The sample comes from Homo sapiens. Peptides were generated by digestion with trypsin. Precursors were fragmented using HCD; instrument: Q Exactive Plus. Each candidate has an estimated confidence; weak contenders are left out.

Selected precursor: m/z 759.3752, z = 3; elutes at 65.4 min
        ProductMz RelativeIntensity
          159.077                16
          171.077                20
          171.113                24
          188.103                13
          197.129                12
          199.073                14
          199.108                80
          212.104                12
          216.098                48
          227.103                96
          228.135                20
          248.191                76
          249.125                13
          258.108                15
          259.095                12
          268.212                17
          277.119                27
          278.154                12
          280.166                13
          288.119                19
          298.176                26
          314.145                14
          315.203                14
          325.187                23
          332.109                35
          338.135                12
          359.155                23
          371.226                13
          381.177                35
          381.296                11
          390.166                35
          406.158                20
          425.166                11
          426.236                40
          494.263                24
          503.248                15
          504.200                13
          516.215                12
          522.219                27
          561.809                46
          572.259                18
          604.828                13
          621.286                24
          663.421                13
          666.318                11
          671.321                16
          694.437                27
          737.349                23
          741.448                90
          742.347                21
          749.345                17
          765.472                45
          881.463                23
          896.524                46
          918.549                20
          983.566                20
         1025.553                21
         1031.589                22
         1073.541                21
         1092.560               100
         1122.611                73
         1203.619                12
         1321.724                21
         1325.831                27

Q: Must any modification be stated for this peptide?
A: Reportable modification: yes; a heavy SILAC label on K20.

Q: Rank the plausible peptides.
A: TGEAYVQFEEPEMANQALLK[Label:13C(6)15N(2)] (prob. 99%)

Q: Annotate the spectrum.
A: 159.08 b2; 258.11 int(GEA); 268.21 y2; 288.12 b3; 314.15 int(ANQ); 359.16 b4; 381.30 y3; 406.16 int(FEE); 522.22 b5; 561.81 y10++; 621.29 b6; 694.44 y6; 749.35 b7; 765.47 y7; 896.52 y8; 1025.55 y9; 1122.61 y10

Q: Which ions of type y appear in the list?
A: y2, y3, y6, y7, y8, y9 and y10.

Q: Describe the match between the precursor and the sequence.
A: m/z calculated: 759.3713. Resulting error: +5.1 ppm.

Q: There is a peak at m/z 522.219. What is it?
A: m/z 522.219 represents b5, namely the first 5 residues (TGEAY), charge 1+.

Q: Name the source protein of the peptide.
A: G-rich sequence factor 1 (GRSF1, Q12849), residues 290 to 309.